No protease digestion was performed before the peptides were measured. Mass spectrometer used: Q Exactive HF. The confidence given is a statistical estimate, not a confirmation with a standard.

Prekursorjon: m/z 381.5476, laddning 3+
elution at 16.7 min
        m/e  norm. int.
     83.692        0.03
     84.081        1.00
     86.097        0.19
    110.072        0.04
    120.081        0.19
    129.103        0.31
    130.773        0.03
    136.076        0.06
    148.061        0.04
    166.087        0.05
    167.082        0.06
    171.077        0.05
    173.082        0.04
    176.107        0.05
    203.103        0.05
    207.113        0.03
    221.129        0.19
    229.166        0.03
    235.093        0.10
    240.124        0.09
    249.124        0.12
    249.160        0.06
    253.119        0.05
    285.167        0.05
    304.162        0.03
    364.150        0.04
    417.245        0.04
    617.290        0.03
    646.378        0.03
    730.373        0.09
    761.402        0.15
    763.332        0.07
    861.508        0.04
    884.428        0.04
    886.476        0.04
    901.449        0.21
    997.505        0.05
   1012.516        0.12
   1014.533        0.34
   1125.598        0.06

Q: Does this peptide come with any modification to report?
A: Nope.

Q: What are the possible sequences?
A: KQRPSEERI
ID confidence: 99%

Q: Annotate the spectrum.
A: imm(K-NH3) 84.081, imm(L/I) 86.097, a2 229.166, y3 417.245, y6 730.373, y7 886.476, y8-NH3 997.505, y8 1014.533